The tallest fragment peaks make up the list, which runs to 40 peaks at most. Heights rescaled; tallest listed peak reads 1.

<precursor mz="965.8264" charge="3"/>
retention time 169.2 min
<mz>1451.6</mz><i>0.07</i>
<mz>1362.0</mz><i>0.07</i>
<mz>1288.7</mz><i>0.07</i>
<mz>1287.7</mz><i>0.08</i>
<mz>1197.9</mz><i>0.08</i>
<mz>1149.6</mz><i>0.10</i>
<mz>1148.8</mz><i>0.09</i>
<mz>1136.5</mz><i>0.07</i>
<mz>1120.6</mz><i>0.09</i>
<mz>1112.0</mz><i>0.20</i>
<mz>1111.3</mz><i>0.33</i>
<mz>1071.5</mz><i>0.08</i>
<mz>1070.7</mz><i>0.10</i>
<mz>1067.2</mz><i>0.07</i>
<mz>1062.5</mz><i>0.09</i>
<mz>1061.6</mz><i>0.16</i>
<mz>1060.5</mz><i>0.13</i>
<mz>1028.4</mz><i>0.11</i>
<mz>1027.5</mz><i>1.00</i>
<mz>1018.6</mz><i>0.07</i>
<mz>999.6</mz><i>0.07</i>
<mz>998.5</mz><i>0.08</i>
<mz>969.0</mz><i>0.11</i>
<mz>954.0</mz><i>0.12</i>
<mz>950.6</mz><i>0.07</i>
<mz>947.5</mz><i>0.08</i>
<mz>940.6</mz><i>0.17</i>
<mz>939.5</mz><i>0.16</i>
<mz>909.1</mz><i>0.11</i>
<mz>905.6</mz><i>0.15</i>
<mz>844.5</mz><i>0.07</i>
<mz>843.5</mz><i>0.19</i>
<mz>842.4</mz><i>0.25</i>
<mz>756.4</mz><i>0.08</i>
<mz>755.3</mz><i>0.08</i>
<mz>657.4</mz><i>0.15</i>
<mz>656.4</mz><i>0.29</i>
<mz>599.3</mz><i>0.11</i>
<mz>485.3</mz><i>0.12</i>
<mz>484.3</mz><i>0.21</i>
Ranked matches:
  [TMT6plex]-LEGDMATIQVYEETSGVSVGDPVLR with an M+1 precursor [good]
Modified residues: a TMT 6/10/11-plex tag on the N-terminus | Explained intensity: 43% | Cleavages seen: 9 of 24 | Species: Homo sapiens | Order not shown by the fragments: L1-T7, I8-V10, Y11-T14, G16-V17, P22-R25
Explained peaks: {"y4": 484.3, "y5": 599.3, "y6": 656.4, "y6 iso1": 657.4, "y7": 755.3, "y8": 842.4, "b14++": 905.6, "y17-H2O++": 909.1, "b7": 947.5, "y10": 998.5, "b8 or y20++": 1060.5, "b18-H2O++": 1061.6, "b18++": 1070.7, "b19-H2O++": 1111.3, "b20++": 1148.8, "b10": 1287.7, "b10 iso1": 1288.7}

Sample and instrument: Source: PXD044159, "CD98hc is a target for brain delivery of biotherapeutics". Sample organism: Homo sapiens. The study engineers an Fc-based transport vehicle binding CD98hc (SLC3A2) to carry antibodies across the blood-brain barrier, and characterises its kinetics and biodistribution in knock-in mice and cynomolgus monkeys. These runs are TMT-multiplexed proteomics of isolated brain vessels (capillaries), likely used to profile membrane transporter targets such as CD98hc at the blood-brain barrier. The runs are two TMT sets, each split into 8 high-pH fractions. Digestion of the proteins employed trypsin. Fragment spectra were generated by CID and measured on Orbitrap Fusion. Low-resolution MS/MS; allow 0.5 m/z on fragment masses.